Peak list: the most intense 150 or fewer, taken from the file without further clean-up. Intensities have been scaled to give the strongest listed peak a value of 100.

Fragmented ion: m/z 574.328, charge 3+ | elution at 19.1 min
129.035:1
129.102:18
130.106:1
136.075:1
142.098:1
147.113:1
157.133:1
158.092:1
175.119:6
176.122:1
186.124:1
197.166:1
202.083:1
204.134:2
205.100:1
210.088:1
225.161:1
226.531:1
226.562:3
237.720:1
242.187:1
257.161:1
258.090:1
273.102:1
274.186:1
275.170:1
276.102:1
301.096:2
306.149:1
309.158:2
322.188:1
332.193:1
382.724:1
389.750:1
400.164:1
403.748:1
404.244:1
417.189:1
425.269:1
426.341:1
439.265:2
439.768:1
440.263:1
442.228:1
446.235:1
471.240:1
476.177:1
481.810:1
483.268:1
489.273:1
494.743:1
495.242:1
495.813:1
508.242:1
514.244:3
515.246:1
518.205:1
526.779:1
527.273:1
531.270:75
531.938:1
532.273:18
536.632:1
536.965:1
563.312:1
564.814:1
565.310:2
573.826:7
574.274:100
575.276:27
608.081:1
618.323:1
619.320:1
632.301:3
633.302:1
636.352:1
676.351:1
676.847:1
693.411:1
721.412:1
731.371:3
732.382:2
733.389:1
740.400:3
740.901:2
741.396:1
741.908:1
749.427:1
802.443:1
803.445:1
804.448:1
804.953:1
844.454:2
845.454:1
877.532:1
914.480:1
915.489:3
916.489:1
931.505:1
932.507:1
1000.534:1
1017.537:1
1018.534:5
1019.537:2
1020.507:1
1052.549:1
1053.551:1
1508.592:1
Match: IKKGEIHAIVGENGAGK
Confidence: 90%
Modified residues: none; Elemental formula: C75H129N23O23; Calculated mass: 1719.9632 Da; Share of listed intensity explained: 16%; Neutral mass: 1719.962 Da; Residues the ladder does not order: G4-I6, G11-E12
Marked peaks:
  147.113 y1
  204.134 y2
  275.170 y3
  332.193 y4
  446.235 y5
  632.301 y7
  731.371 y8
  844.454 y9
  915.489 y10
  1052.549 y11
  526.779 y11^2
  676.351 y14^2
  740.400 y15^2
  536.632 y16^3
  242.187 b2
  403.748 b7^2
  877.532 b8
  439.265 b8^2
  495.813 b9^2
  129.102 y1-H2O
  186.124 y2-H2O
  257.161 y3-H2O
  225.161 b2-NH3
  130.106 y1-H2O+i
  439.768 b8^2+i
  536.965 y16^3+i
  633.302 y7+i
  676.847 y14^2+i
  740.901 y15^2+i
  741.396 y15^2+2i
  845.454 y9+i
  916.489 y10+i
  1053.551 y11+i

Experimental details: The sample material stems from Fervidobacterium pennivorans DSM 9078. The sample: strain: DSM 9078; genome: CP003260. Digestion of the proteins employed trypsin. Note that the instrument was Orbitrap Exploris 480.